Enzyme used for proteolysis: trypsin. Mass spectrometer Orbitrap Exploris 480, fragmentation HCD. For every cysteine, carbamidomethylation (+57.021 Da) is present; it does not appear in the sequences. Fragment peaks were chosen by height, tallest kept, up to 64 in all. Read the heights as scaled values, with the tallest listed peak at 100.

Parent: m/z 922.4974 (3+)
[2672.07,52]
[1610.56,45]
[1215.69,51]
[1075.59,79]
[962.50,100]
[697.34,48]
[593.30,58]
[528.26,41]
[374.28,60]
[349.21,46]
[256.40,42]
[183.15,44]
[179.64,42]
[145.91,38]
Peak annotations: y3 +TTK = 349.21; y9 = 962.50; y10 +I = 1075.59; b5 = 593.30; b12(2+) = 697.34
Best candidate: VHNELQVM(+15.99)DPITLLAISNDALLTTK
How sure: low
Not ruled out: none in contention